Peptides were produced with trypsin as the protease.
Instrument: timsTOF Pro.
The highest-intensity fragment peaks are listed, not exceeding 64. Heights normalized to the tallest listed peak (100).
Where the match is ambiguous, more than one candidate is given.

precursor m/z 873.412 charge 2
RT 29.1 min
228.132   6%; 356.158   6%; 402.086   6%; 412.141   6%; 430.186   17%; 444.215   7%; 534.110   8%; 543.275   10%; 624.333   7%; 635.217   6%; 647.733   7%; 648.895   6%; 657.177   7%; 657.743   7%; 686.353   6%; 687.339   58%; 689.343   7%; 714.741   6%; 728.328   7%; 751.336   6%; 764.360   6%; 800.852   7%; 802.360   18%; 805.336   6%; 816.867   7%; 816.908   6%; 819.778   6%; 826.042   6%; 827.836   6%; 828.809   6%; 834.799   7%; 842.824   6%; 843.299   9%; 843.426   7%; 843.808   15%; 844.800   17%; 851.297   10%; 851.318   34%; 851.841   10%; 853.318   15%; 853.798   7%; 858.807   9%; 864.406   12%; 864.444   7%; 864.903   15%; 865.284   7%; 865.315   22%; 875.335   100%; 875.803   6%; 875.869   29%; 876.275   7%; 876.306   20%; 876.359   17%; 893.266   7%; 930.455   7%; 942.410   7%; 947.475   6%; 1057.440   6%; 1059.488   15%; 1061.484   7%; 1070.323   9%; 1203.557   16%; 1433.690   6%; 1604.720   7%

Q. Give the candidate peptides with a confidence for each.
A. LNSDIGTDKDPEQWK, 0.99

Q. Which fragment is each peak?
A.
228.132	b2
430.186	b4
444.215	y3-NH3
543.275	b5
687.339	y5
751.336	y13-NH3++
802.360	y6
816.867	y14++
864.406	p-H2O++
864.903	p-NH3++
930.455	y7
1059.488	b10
1203.557	y10